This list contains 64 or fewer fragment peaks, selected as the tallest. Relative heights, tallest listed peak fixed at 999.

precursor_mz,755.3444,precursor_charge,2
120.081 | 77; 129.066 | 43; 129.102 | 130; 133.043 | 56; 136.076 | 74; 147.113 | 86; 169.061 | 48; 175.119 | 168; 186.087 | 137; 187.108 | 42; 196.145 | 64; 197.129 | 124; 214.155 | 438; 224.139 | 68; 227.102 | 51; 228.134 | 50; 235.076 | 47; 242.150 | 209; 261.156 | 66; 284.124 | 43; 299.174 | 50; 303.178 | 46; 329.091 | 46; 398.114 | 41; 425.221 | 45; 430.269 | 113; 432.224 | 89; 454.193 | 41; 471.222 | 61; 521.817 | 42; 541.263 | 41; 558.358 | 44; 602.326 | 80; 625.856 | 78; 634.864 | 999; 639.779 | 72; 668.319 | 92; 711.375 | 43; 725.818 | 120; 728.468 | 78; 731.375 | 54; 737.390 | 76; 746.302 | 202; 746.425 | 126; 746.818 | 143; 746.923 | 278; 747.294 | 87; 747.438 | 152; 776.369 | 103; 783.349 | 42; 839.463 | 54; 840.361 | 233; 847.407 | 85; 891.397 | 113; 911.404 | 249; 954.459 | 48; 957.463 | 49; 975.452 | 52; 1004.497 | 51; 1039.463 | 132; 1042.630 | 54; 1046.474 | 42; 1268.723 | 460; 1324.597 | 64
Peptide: GQGDLQAGDGFAAM(ox)R (confidence 99%)
Monoisotopic mass: 1508.6678 Da
Intensity explained: 21%
Observed mass: 1508.674 Da
Peptide ends: one end was not made by the enzyme
Residues the ladder does not order: G1-Q2, G3-L5, G10-M14
Assignments:
  120.08 imm(F)
  169.06 b2-NH3
  175.12 y1
  186.09 b2
  454.19 b5-NH3
  471.22 b5
  668.32 y6
  776.37 y8-CH4SO
  783.35 y7
  840.36 y8
  847.41 y9-CH4SO
  911.40 y9
  1039.46 y10
  1324.60 y13

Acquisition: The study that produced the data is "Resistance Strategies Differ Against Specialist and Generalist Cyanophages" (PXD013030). Sample details: organism: Synechococcus; treatment: cyanophage infection. Proteins were subjected to digestion with trypsin. MS/MS on Q Exactive, fragmentation by HCD.